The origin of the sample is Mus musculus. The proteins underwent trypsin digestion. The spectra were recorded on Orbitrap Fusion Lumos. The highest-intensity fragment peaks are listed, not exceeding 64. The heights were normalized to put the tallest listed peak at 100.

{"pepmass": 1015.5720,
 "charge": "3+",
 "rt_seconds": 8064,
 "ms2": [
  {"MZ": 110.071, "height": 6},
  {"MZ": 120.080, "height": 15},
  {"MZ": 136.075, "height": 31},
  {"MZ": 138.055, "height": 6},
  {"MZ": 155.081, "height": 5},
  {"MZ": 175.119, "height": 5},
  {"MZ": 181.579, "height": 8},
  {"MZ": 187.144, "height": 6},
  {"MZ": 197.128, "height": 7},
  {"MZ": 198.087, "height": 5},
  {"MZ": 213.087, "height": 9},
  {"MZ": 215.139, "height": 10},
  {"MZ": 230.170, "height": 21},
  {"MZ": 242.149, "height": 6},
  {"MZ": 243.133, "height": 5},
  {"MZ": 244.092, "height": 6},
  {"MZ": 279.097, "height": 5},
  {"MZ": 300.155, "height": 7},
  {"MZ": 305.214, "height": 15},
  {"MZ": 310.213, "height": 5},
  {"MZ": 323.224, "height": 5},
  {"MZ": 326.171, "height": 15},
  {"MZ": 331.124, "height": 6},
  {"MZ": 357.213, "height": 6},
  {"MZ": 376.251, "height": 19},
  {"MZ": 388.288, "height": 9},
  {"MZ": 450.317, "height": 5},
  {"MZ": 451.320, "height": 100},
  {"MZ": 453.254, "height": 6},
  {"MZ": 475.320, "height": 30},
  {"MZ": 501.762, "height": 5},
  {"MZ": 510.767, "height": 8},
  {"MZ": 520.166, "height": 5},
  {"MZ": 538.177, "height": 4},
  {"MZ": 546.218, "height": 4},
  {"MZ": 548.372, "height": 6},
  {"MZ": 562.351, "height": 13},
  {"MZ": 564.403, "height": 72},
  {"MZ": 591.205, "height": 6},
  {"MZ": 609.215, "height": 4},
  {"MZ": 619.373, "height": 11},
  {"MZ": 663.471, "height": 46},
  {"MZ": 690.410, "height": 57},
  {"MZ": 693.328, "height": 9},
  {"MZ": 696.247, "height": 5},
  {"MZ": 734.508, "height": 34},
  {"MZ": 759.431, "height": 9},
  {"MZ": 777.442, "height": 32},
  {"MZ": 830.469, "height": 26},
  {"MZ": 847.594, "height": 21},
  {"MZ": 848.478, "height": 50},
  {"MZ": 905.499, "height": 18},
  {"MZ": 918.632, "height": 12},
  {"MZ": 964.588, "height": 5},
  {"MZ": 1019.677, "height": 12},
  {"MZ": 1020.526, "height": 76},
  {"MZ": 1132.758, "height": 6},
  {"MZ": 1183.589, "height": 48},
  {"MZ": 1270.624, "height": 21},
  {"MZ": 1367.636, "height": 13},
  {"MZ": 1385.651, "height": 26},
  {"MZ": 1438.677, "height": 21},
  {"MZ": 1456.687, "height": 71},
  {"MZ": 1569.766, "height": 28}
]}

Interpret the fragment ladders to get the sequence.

The precursor sits at m/z 1015.5720 with charge 3+, so the neutral mass is 3043.694 Da.

y ions, from the C-terminus, starting at water plus a proton (19.018):
y1 451.320: +432.302 = K(+304.21)
y2 564.403: +113.083 = L/I
y3 663.471: +99.068 = V
y4 734.508: +71.037 = A
y5 847.594: +113.086 = L/I
y6 918.632: +71.038 = A
y7 1019.677: +101.045 = T
y8 1132.758: +113.081 = L/I
Last y ion to whole peptide (MH+): 1911.94 = a gap that this step does not resolve

b series, N-terminal residue first, counted from a proton (1.007):
b1 376.251: +375.244 = A with the terminal +304.21
b2 475.320: +99.069 = V
b3 562.351: +87.031 = S
b4 619.373: +57.022 = G
b5 690.410: +71.037 = A
b6 777.442: +87.032 = S
b7 848.478: +71.036 = A
b8 905.499: +57.021 = G
b9 1020.526: +115.027 = D
b10 1183.589: +163.063 = Y
b11 1270.624: +87.035 = S
b12 1385.651: +115.027 = D
b13 1456.687: +71.036 = A
b14 1569.766: +113.079 = L/I

Given the precursor mass, the b ion at 1569.766 and the y ion at 1132.758 break bonds that are 343.18 apart: a gap that this step does not resolve

So far the sequence reads (tmtpro)-AVSGASAGDYSDAL(343.18 Da)LTALAVLK(tmtpro), with masses in place of the unread parts. Leu and Ile weigh the same, so both are written L.

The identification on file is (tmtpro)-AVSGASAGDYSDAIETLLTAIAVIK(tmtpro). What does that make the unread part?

343.18: ETL, 343.174 by calculation
Whole peptide: calculated 3043.694 Da, measured 3043.694.

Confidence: 0.99
Ion assignments: 136.075 is Imm-Y | 187.144 is internal TL-CO | 197.128 is internal TL-H2O | 215.139 is internal TL | 243.133 is internal IE | 244.092 is internal AGD | 279.097 is internal DY | 300.155 is internal DAI | 305.214 is tag ion | 331.124 is internal SAGD | 357.213 is internal TAIA | 376.251 is b1 | 451.320 is y1 | 475.320 is b2 | 562.351 is b3 | 564.403 is y2 | 619.373 is b4 | 663.471 is y3 | 690.410 is b5 | 734.508 is y4 | 759.431 is b6-H2O | 777.442 is b6 | 830.469 is b7-H2O | 847.594 is y5 | 848.478 is b7 | 905.499 is b8 | 918.632 is y6 | 1019.677 is y7 | 1020.526 is b9 | 1132.758 is y8 | 1183.589 is b10 | 1270.624 is b11 | 1367.636 is b12-H2O | 1385.651 is b12 | 1438.677 is b13-H2O | 1456.687 is b13 | 1569.766 is b14